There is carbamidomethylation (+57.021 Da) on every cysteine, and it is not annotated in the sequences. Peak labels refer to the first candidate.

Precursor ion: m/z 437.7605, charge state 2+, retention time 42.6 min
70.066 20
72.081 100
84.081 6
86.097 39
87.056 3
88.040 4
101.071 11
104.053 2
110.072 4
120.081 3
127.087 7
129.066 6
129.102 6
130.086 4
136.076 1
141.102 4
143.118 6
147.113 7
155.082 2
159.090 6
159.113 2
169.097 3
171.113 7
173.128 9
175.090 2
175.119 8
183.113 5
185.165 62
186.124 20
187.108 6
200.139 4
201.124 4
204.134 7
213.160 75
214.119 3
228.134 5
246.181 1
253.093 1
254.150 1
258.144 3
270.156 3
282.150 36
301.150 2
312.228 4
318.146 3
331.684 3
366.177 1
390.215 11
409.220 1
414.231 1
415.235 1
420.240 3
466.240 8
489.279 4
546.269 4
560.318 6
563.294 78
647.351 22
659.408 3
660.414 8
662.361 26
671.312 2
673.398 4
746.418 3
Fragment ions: {"y1": 175.119, "y3": 409.220, "y4": 466.240, "y5": 563.294, "y5++": 282.150, "y6": 662.361, "y6++": 331.684, "b2": 213.160, "b3": 312.228, "y5-NH3": 546.269, "a2": 185.165, "PG-CO internal": 127.087, "PG internal": 155.082, "VPG internal": 254.150, "PGY internal": 318.146, "Imm-P": 70.066, "Imm-V": 72.081, "Imm-L/I": 86.097, "Imm-Y": 136.076}
Call: VIVPGYAR
Assignment confidence: fairly confident
PTMs: none | Elemental formula: C41H67N11O10 | Theoretical neutral mass: 873.5072 Da | Error: -0.9 ppm | Share of listed intensity explained: 68% | Bond coverage: 5 of 7 | Measured neutral mass: 873.506 Da

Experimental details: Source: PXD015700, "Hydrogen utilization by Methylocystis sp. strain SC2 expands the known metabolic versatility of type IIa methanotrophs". Taxon: Methylocystis hydrogenophila. Digested with trypsin. The peptides were measured on Q Exactive.